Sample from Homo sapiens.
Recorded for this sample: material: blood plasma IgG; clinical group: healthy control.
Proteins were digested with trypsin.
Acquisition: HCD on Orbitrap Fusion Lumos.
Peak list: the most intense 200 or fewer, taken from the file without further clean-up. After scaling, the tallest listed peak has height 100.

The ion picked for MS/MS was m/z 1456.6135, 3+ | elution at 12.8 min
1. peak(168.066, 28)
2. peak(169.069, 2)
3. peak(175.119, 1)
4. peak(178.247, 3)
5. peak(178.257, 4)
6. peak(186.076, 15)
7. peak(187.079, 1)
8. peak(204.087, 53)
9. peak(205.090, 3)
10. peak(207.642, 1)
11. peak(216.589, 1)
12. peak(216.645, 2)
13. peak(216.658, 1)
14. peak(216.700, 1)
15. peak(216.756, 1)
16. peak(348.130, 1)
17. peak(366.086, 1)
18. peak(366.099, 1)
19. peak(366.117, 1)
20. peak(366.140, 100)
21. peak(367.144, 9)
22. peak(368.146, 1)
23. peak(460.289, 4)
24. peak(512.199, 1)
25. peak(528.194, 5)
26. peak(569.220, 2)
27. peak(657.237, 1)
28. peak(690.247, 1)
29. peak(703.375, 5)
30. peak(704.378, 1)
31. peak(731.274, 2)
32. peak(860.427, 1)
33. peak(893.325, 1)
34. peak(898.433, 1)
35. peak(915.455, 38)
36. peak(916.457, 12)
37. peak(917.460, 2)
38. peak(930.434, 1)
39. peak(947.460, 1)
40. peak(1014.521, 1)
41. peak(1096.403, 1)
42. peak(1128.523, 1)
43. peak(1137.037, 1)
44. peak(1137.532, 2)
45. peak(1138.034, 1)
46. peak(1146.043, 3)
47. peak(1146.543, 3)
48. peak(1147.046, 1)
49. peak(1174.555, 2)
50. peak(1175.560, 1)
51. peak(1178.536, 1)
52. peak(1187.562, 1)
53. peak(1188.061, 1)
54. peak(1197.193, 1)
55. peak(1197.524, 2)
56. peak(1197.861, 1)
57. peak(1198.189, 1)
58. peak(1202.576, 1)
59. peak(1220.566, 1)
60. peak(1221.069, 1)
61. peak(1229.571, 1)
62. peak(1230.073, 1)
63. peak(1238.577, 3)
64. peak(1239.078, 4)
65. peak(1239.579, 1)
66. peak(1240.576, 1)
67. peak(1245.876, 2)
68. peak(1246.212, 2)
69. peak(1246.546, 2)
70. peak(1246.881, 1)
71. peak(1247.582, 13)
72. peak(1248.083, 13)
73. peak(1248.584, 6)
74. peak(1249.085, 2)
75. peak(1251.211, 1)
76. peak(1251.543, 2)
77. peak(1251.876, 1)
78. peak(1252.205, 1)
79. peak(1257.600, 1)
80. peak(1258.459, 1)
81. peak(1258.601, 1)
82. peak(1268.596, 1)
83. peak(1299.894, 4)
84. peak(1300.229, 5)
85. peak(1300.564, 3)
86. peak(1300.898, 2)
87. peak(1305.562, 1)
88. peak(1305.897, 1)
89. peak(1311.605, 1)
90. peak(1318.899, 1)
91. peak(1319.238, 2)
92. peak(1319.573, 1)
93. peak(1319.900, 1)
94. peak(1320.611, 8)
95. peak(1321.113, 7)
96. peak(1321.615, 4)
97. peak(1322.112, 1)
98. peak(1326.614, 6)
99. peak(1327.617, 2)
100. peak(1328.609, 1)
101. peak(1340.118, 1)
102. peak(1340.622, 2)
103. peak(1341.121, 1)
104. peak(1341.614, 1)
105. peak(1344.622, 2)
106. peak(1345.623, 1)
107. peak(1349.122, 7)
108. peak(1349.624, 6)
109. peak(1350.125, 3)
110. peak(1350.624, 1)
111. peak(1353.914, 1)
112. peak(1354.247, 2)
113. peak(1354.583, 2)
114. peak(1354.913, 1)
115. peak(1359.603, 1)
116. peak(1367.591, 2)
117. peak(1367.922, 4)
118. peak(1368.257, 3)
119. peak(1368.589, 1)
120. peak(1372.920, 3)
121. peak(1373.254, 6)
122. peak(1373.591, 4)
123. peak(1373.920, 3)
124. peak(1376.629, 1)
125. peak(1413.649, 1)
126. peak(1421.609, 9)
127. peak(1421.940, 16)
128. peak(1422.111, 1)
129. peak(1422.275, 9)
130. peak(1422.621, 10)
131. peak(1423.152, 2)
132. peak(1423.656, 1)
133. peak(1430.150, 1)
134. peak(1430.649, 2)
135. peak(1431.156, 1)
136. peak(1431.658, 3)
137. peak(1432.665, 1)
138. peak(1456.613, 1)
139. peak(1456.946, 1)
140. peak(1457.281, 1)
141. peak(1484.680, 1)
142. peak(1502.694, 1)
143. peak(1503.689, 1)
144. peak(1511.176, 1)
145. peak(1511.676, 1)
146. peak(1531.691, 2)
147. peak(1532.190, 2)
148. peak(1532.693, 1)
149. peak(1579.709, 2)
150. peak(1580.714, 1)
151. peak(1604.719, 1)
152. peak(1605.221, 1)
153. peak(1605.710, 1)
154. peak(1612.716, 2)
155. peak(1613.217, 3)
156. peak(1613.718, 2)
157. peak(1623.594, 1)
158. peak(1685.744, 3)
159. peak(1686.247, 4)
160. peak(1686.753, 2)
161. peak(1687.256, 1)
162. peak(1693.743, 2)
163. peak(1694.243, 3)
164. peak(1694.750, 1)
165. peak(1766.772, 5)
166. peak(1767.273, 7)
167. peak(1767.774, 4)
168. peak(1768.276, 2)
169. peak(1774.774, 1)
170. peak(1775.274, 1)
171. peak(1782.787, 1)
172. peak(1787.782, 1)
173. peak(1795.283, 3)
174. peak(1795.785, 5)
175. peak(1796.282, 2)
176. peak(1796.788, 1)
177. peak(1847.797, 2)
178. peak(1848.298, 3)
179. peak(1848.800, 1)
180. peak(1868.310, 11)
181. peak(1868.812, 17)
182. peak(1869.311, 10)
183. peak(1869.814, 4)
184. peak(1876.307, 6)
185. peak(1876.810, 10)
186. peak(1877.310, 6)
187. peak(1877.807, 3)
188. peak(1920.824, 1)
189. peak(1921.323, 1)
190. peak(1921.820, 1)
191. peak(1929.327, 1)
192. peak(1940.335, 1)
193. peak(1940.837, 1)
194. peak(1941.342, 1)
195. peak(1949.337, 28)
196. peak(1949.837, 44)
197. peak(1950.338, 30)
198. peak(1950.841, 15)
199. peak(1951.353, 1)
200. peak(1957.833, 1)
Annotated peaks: none made
Putative peptide: unassigned